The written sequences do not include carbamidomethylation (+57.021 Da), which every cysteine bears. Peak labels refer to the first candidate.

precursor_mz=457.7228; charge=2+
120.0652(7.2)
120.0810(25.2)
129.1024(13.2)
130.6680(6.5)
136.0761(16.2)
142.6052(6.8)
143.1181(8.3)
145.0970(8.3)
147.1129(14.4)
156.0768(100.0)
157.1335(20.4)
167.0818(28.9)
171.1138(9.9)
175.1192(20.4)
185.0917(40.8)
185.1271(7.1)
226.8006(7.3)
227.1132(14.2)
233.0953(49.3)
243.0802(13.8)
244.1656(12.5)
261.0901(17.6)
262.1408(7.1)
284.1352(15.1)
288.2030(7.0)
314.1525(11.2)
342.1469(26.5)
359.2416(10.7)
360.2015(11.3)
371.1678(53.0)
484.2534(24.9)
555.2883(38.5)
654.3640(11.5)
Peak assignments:
156.08,y1
371.17,y4
233.10,a2
555.29,y6
342.15,b3-H2O
484.25,y5
157.13,internal AL-CO
261.09,b2
284.14,y3
227.11,y2
243.08,b2-H2O
171.11,internal VA
143.12,internal VA-CO
185.13,internal AL
Top hit: EMVALSGAH (confidence 99%)
Mods: none
Formula: C38H63N11O13S
Monoisotopic mass: 913.4328 Da
Precursor error: -1.9 ppm
Share of listed intensity explained: 60%
Bond coverage: 7 of 8
Measured neutral mass: 913.431 Da
Stretches of unproven order: E1-M2

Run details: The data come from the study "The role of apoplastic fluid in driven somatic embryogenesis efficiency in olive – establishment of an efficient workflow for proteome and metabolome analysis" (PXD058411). The sample was obtained from Olea europaea subsp. europaea. Sample conditions: strain: cultivar Galega vulgar, embryogenic line; material: conditioned culture medium (secretome). Proteolysis: trypsin. Acquired on Orbitrap Exploris 240.